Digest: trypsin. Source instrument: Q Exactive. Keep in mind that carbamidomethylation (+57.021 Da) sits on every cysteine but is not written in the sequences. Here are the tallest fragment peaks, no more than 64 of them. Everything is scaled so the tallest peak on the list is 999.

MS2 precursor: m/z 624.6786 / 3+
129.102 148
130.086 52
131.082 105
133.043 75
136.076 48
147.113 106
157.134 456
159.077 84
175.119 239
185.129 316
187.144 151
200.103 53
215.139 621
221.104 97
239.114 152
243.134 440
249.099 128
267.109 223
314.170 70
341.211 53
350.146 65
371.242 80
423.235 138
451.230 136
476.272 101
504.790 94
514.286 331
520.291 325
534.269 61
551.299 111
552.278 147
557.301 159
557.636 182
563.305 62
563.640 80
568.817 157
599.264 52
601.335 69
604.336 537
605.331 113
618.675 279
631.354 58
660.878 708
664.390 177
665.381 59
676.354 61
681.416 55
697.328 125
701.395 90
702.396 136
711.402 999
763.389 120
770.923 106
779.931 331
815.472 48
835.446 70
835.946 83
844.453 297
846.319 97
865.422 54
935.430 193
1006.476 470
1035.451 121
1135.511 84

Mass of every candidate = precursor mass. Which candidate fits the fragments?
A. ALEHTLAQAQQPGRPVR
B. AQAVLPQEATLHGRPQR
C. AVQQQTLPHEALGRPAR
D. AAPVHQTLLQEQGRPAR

A
Counting the matched b and y ions gives 15 for A, 2 for B, 1 for C and 1 for D.

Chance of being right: 99%
Fragment matches: 711.40 y13(2+); 660.88 y12(2+); 215.14 TL internal; 604.34 y11(2+); 157.13 a2; 243.13 LE internal; 779.93 y14(2+); 520.29 y14(3+); 185.13 b2; 844.45 y15(2+); 618.68 prec-H2O(3+); 175.12 y1; 267.11 EH internal; 664.39 y6-NH3; 568.82 y10(2+); 239.11 HT internal; 187.14 TL-CO internal; 552.28 b5; 423.24 a4; 702.40 y13-H2O(2+); 451.23 b4; 249.10 EH-H2O internal; 770.92 y14-H2O(2+); 221.10 HT-H2O internal; 504.79 y9(2+); 835.95 y15-NH3(2+); 563.64 y15(3+) 13C; 371.24 y3; 835.45 y15-H2O(2+); 314.17 b3; 563.31 y15(3+); 534.27 b5-H2O; 681.42 y6; 341.21 y6(2+); 200.10 AQ internal